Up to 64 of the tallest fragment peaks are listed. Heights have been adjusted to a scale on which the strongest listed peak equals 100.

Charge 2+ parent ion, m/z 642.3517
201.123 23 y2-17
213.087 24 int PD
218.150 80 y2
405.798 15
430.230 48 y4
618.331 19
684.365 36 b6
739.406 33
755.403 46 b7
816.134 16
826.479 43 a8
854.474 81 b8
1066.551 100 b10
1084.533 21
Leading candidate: VVVRDDAVPDAK
ID confidence: probable
Elemental formula: C55H94N16O19
Calculated monoisotopic mass: 1282.6881 Da
Mass error: +0.6 ppm
Explained intensity: 82%
Bond coverage: 4 of 11
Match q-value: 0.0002
Protein: Type III restriction enzyme, res subunit (CT1730, Q8KBQ4)
Residues: 367-378
Neutral mass: 1282.689 Da
Stretches of unproven order: V1-D6, P9-D10, A11-K12

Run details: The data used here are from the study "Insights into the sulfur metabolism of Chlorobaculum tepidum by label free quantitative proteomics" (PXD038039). The biological material was derived from Chlorobaculum tepidum TLS. Recorded for this sample: material: extracellular sulfur globules; time: 20 hours post incubation. Cleavage enzyme: trypsin. Tandem mass spectra were obtained by HCD.